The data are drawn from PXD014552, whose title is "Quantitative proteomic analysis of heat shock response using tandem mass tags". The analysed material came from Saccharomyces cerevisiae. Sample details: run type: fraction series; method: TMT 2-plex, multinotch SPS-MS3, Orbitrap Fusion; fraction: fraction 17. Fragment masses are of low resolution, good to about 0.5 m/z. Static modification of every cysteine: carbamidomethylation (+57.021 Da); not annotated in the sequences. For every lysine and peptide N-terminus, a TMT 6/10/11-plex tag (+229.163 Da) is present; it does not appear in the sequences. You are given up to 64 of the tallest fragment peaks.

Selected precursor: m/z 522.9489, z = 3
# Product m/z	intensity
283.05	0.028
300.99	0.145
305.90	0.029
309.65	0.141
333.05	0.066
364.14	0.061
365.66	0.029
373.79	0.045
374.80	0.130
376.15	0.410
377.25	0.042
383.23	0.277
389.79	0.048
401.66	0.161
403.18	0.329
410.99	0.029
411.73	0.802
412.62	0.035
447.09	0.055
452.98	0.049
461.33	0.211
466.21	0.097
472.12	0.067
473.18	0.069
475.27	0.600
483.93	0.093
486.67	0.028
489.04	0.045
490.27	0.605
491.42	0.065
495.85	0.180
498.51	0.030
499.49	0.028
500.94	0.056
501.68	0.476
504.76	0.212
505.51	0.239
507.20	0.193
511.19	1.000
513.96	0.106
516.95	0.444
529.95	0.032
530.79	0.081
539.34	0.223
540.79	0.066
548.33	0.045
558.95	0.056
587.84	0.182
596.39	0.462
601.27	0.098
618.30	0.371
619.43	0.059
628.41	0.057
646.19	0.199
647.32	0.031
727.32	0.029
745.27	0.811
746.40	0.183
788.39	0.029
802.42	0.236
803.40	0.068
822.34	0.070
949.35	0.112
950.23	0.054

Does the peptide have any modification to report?
The answer is yes: oxidation on M7.

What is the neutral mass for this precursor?
Neutral mass = 3 × (m/z − 1.00728) = 1565.825 Da.

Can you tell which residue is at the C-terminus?
K, lysine.

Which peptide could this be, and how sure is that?
QNSSVGM[Oxidation]QNK
Assignment confidence: confident, 99%
Could also be: -

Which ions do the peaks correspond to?
745.27 b5, 411.73 y5(2+), 490.27 y2, 475.27 b7(2+), 596.39 b9(2+), 516.95 precursor-H2O(3+), 376.15 y1, 618.30 y3, 383.23 y4(2+), 802.42 b6, 539.34 b8(2+) or y8-H2O(2+), 504.76 y7(2+), 461.33 y6(2+), 646.19 b4, 746.40 b5+i, 495.85 y7-H2O(2+), 401.66 b6(2+), 309.65 y3(2+), 949.35 b7, 601.27 y3-NH3, 466.21 b7-H2O(2+), 822.34 y5, 473.18 y2-NH3, 803.40 b6+i, 472.12 b2, 491.42 y2+i, 364.14 b5-H2O(2+), 619.43 y3+i, 950.23 b7+i, 548.33 y8(2+), 377.25 y1+i, 647.32 b4+i, 727.32 b5-H2O

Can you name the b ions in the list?
b2, b4, b5, b6, b7 and b9.